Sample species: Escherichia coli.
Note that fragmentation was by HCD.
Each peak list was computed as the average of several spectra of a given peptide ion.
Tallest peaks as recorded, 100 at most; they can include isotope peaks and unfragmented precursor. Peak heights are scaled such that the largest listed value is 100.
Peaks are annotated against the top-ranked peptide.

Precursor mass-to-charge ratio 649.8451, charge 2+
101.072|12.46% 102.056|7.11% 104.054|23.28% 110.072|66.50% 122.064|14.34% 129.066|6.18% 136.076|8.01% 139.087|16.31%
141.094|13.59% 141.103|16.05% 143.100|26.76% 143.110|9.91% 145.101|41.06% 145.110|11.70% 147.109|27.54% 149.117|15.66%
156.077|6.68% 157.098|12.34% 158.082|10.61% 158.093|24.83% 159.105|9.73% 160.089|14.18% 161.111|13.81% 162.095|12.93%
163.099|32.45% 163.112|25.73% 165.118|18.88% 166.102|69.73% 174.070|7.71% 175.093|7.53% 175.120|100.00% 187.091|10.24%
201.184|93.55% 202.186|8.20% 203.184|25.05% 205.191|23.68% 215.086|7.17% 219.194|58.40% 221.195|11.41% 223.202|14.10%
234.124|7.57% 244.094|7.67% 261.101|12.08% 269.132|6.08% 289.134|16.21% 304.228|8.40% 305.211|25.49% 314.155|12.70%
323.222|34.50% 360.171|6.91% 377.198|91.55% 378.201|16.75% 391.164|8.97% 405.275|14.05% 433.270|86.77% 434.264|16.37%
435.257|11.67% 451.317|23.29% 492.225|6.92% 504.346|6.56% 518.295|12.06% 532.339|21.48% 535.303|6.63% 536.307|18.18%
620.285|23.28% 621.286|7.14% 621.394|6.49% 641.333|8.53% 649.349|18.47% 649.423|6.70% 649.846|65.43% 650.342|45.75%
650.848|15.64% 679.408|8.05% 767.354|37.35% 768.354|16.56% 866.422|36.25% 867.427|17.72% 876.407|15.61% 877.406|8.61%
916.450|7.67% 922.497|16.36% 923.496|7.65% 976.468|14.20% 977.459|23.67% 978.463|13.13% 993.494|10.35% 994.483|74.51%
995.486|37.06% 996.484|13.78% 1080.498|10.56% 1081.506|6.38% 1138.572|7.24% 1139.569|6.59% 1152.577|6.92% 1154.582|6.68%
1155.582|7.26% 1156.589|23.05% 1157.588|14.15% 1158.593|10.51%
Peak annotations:
- 175.120: y1+
- 377.198: y3+
- 433.270: b1+
- 649.846: parent++
- 650.342: parent++ isotope
- 767.354: y7+
- 866.422: y8+
- 305.211: intact tag
- 158.093: y1-NH3+
- 104.054: imm(M)
- 620.285: y6+
- 532.339: b2+
- 867.427: y8+ isotope
- 378.201: y3+ isotope
- 768.354: y7+ isotope
- 922.497: b6+
- 289.134: y2-NH3+
- 650.848: parent++ 2nd isotope
- 405.275: a1+
- 101.072: imm(Q)
- 391.164: internal FGAD
- 641.333: parent-NH3++
- 679.408: b3+
- 244.094: internal GAD
- 923.496: b6+ isotope
- 621.286: y6+ isotope
- 492.225: y4+
- 360.171: y3-NH3+
- 504.346: a2+
Best candidate: (itraq8)-QVFGADAMR
Conf.: high
Elemental formula: C49[13C]7H91N16[15N]O16S
Calculated monoisotopic mass: 1297.6756 Da
Share of listed intensity explained: 37%
Protein: 3-oxoacyl-[acyl-carrier-protein] synthase 1 (fabB, P0A953)
Stretches of unproven order: G4-A5, A7-M8